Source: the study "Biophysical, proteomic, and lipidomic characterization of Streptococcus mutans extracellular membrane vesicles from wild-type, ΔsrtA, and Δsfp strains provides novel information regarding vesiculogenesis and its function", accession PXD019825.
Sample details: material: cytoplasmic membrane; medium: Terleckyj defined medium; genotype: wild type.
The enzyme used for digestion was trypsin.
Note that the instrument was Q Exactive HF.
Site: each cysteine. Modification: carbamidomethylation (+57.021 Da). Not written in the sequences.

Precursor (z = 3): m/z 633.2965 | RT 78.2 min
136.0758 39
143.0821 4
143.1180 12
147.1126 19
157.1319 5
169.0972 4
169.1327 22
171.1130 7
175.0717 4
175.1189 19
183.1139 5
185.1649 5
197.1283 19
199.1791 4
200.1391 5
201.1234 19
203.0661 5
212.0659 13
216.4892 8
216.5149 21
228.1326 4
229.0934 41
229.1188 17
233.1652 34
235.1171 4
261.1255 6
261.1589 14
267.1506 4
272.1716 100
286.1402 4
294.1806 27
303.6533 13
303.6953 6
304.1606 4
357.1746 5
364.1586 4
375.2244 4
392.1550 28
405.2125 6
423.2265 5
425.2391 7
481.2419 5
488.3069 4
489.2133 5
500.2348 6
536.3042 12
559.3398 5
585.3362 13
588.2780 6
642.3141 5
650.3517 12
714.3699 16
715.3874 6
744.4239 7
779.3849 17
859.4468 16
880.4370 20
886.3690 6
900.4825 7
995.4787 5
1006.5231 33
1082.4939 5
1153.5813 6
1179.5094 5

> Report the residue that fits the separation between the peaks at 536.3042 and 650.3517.
Gap of 114.0475 observed, consistent with residue mass 114.0429 for asparagine (N).

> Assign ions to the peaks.
y1 +K	147.1126
y2 +F	294.1806
y3 +E	423.2265
y4 +L	536.3042
y5 +N	650.3517
y6 +E	779.3849
y7 +T	880.4370
y8 +D	995.4787
y9 +S	1082.4939
b2 +NN	229.0934
b3 +Y	392.1550
b4 +P	489.2133
b5 +V	588.2780
y3-H2O	405.2125
y10-H2O	1179.5094
b2-NH3	212.0659
a3	364.1586
int. ENL	357.1746
int. PVLD	425.2391
immonium Y	136.0758

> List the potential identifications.
* NNYPVLDSDTENLEFK (prob. 0.99)

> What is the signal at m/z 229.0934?
Assignment for m/z 229.0934: b2, i.e. the first 2 residues (NN), charge 1+.

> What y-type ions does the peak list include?
y1, y2, y3, y4, y5, y6, y7, y8 and y9.

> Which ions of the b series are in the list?
b2, b3, b4 and b5.